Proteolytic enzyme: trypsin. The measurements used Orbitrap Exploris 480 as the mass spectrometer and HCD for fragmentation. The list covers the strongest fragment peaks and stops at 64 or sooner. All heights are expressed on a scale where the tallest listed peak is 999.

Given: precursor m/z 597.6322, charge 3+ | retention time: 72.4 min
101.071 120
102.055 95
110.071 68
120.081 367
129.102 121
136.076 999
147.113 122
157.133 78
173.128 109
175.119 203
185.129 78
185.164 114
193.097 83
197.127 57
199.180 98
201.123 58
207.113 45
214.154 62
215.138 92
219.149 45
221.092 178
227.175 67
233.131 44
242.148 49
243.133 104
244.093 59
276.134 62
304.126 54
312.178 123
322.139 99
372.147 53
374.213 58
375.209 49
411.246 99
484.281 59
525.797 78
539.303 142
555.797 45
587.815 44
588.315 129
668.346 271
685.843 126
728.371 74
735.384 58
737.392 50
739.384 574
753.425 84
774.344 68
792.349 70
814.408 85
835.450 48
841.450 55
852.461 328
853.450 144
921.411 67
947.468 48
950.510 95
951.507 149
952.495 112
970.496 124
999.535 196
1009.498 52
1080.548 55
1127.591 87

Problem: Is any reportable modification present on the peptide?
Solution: No, there is none to report.

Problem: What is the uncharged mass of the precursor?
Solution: With 1.00728 as the proton mass, (m/z − 1.00728) × 3 = 1789.875 Da.

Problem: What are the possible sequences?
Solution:
1) YGTVNEQFLAEQVHR - very strong

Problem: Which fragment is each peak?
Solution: 101.07 [Imm-Q] | 102.06 [Imm-E] | 110.07 [Imm-H] | 120.08 [Imm-F] | 136.08 [Imm-Y] | 157.13 [internal LA-CO] | 173.13 [internal TV-CO] | 175.12 [y1] | 185.13 [internal LA] | 193.10 [a2] | 201.12 [internal TV] | 221.09 [b2] | 244.09 [internal NE] | 276.13 [internal QF] | 304.13 [b3-H2O] | 312.18 [y2] | 322.14 [b3] | 411.25 [y3] | 539.30 [y4] | 668.35 [y5] | 685.84 [y11(2+)] | 735.38 [y12(2+)] | 739.38 [y6] | 774.34 [b7-H2O] | 792.35 [b7] | 814.41 [y14(2+)] | 852.46 [y7] | 921.41 [b8-H2O] | 999.54 [y8] | 1127.59 [y9]

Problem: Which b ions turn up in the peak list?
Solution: b2, b3 and b7.

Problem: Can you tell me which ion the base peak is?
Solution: m/z 136.076 represents Imm-Y, namely the immonium ion of tyrosine.

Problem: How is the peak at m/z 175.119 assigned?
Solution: The signal at m/z 175.119 is annotated y1: the last residue (R), charge 1+.